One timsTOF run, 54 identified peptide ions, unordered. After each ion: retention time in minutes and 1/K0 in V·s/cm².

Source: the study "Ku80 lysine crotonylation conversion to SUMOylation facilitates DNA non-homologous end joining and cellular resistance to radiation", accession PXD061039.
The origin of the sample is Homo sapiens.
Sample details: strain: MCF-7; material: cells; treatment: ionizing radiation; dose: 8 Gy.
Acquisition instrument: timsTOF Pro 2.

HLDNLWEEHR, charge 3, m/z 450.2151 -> 1/K0 0.782, RT 13.8 min
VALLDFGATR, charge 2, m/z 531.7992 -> 1/K0 0.854, RT 47.1 min
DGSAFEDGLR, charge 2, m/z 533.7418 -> 1/K0 0.832, RT 22.1 min
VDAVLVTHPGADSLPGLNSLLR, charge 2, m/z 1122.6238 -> 1/K0 1.308, RT 69.0 min
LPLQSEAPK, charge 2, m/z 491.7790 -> 1/K0 0.878, RT 13.1 min
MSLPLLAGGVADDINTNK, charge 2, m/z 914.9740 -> 1/K0 1.129, RT 66.6 min
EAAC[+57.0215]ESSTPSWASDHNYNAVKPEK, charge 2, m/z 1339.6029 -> 1/K0 1.279, RT 17.8 min
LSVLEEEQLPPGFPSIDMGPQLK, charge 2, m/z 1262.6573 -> 1/K0 1.331, RT 78.5 min
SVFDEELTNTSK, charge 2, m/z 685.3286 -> 1/K0 0.988, RT 29.9 min
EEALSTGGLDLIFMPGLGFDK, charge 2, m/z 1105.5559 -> 1/K0 1.244, RT 85.9 min
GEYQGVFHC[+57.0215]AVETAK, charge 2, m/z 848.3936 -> 1/K0 1.147, RT 23.1 min
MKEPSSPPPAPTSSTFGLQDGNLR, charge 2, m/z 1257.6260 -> 1/K0 1.310, RT 36.2 min
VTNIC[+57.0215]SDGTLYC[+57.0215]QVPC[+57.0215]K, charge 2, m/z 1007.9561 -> 1/K0 1.157, RT 31.6 min
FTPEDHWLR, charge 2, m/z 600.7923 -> 1/K0 0.920, RT 25.6 min
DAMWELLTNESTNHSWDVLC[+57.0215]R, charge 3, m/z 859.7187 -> 1/K0 0.968, RT 78.0 min
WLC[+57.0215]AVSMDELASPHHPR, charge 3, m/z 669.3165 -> 1/K0 0.928, RT 38.4 min
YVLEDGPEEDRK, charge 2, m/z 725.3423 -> 1/K0 0.992, RT 10.5 min
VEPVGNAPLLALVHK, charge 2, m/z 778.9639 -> 1/K0 1.108, RT 51.1 min
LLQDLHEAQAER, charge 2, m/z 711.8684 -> 1/K0 1.013, RT 13.8 min
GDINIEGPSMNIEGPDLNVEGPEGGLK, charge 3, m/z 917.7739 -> 1/K0 0.990, RT 66.0 min
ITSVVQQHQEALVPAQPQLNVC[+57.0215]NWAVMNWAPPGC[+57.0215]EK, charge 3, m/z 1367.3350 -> 1/K0 1.166, RT 75.7 min
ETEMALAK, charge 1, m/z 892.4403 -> 1/K0 1.108, RT 8.7 min
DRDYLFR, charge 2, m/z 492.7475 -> 1/K0 0.854, RT 16.8 min
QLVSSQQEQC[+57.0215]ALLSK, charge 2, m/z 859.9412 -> 1/K0 1.087, RT 27.0 min
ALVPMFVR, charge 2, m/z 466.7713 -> 1/K0 0.834, RT 47.0 min
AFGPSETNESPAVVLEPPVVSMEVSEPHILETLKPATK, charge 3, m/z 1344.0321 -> 1/K0 1.185, RT 77.3 min
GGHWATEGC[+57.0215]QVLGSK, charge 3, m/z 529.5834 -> 1/K0 0.823, RT 16.0 min
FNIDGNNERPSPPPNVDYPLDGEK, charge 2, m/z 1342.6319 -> 1/K0 1.326, RT 41.8 min
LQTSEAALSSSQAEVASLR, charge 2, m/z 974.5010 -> 1/K0 1.161, RT 38.1 min
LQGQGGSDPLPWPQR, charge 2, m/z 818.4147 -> 1/K0 1.050, RT 38.1 min
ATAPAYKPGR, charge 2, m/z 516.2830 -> 1/K0 0.886, RT 0.6 min
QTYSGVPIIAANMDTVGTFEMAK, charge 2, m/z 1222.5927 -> 1/K0 1.310, RT 74.3 min
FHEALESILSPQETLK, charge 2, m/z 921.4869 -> 1/K0 1.146, RT 50.4 min
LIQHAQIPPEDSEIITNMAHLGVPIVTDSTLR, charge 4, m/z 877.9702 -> 1/K0 1.101, RT 77.4 min
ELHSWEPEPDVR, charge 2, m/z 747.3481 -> 1/K0 1.012, RT 22.7 min
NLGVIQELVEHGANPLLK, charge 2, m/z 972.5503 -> 1/K0 1.226, RT 74.1 min
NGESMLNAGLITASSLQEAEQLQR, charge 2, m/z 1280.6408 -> 1/K0 1.333, RT 71.9 min
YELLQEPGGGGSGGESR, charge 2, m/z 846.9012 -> 1/K0 1.048, RT 24.9 min
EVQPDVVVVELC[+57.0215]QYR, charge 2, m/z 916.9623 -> 1/K0 1.139, RT 59.5 min
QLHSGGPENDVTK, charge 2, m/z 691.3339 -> 1/K0 0.953, RT 4.5 min
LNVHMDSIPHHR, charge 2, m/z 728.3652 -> 1/K0 1.029, RT 8.7 min
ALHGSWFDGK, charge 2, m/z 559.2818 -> 1/K0 0.894, RT 17.2 min
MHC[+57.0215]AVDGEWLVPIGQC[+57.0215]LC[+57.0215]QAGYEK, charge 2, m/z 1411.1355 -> 1/K0 1.353, RT 64.4 min
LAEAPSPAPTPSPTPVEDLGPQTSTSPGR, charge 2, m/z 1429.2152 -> 1/K0 1.353, RT 43.1 min
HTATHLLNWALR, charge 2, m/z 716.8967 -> 1/K0 1.067, RT 29.3 min
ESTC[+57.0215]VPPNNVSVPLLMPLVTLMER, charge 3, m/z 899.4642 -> 1/K0 1.007, RT 88.6 min
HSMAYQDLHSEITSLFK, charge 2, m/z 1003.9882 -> 1/K0 1.213, RT 54.9 min
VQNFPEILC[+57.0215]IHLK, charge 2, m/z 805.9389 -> 1/K0 1.089, RT 59.3 min
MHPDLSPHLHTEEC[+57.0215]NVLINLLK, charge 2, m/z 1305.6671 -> 1/K0 1.356, RT 57.1 min
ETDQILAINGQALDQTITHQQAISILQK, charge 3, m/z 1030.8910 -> 1/K0 1.087, RT 71.6 min
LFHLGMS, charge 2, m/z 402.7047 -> 1/K0 0.781, RT 35.2 min
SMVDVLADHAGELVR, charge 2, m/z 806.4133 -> 1/K0 1.110, RT 55.9 min
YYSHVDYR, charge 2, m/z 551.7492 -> 1/K0 0.900, RT 6.4 min
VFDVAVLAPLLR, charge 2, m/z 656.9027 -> 1/K0 0.980, RT 81.1 min